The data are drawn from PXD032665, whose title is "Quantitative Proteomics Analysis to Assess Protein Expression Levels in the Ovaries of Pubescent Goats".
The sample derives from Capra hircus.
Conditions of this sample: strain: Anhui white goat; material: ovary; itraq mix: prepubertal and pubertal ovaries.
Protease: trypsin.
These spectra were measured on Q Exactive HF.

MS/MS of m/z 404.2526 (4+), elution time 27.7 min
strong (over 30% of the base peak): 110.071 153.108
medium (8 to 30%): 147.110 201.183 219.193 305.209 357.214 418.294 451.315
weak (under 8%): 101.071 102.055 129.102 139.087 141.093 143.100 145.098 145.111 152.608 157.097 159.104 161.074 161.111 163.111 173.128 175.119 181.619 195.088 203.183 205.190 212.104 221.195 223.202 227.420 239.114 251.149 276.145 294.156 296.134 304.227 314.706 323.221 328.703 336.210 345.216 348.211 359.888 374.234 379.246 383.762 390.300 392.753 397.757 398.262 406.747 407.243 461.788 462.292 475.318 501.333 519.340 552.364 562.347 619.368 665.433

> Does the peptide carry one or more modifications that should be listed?
Yes; an iTRAQ 8-plex tag on the N-terminus and an iTRAQ 8-plex tag on K9.

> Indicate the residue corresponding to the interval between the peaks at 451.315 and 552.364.
The peaks are 101.049 apart, matching threonine (T) with residue mass 101.048.

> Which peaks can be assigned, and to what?
451.315 -> y1 | 552.364 -> y2 | 345.216 -> y3++ | 418.294 -> b1 | 519.340 -> b2 | 328.703 -> b3++ | 357.214 -> b4++ | 406.747 -> b5++ | 336.210 -> y3-H2O++ | 392.753 -> y4-H2O++ | 501.333 -> b2-H2O | 348.211 -> b4-H2O++ | 390.300 -> a1 | 129.102 -> int. GV-CO | 157.097 -> int. GV | 195.088 -> int. HG | 239.114 -> int. TH | 251.149 -> int. LH | 294.156 -> int. HGV | 296.134 -> int. THG | 110.071 -> immonium H | 305.209 -> cleaved tag

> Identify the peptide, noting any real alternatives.
[iTRAQ8plex]-LTHGVLHTK[iTRAQ8plex], probability 0.99

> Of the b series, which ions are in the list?
b1, b2, b3, b4 and b5.

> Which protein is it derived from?
PLD-like domain-containing protein (A0A8C2P7I2), residues 195 to 203; number of other genes with the same peptide: 2.

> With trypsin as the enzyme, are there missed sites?
No, none.

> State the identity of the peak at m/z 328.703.
The ion at m/z 328.703 is b3++, corresponding to the first 3 residues (LTH), charge 2+.